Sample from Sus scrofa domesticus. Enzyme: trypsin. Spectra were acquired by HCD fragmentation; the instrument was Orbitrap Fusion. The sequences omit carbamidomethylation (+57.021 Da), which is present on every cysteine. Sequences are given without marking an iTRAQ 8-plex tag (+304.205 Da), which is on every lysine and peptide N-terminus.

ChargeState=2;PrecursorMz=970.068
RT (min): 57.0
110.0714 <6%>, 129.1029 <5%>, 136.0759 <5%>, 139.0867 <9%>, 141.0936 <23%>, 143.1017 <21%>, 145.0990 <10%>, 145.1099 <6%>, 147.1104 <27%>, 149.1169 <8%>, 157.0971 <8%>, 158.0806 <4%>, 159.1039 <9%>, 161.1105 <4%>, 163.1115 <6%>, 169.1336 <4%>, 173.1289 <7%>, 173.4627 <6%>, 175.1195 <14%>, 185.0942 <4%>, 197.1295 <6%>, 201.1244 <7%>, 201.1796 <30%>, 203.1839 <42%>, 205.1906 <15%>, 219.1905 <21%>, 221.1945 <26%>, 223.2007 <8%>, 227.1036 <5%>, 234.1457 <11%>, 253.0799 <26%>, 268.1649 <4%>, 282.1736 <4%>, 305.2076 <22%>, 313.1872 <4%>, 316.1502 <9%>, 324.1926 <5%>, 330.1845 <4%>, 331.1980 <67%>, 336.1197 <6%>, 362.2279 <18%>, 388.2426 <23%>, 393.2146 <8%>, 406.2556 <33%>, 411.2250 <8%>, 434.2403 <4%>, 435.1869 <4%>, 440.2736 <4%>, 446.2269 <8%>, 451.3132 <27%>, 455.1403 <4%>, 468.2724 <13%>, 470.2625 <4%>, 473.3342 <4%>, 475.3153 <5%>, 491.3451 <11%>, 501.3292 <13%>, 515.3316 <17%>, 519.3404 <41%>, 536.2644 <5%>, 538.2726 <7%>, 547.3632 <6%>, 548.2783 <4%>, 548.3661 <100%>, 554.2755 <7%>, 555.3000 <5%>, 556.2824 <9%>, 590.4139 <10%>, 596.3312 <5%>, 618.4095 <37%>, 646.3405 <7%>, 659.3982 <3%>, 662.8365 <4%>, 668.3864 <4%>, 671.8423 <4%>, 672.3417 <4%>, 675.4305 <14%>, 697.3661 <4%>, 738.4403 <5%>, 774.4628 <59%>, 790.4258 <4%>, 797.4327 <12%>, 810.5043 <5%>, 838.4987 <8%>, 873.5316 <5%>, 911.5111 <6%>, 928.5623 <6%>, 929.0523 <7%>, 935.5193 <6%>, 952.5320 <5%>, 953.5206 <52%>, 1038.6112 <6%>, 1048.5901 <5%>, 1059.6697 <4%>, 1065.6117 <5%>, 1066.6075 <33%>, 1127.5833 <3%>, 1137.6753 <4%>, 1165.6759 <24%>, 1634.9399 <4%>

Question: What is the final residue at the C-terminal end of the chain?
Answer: Lysine, K.

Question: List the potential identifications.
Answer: TLVGYDLVPEPK - 0.99

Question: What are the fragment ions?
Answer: 451.3132: y1 +K, 548.3661: y2 +P, 774.4628: y4 +PE, 873.5316: y5 +V, 406.2556: b1 +T, 519.3404: b2 +L, 618.4095: b3 +V, 675.4305: b4 +G, 838.4987: b5 +Y, 953.5206: b6 +D, 1066.6075: b7 +L, 1165.6759: b8 +V, 659.3982: y3-H2O, 501.3292: b2-H2O, 935.5193: b6-H2O, 1048.5901: b7-H2O, 491.3451: a2, 590.4139: a3, 810.5043: a5, 1038.6112: a7, 1137.6753: a8, 336.1197: int(GYD), 435.1869: int(VGYD), 136.0759: imm Y

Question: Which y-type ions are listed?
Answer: y1, y2, y4 and y5.

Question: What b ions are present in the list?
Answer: b1, b2, b3, b4, b5, b6, b7 and b8.

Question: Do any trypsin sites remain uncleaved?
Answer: No.

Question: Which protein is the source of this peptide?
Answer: Cytochrome c oxidase subunit 5A, mitochondrial (COX5A, A0A4X1TPC0), residues 78 to 89.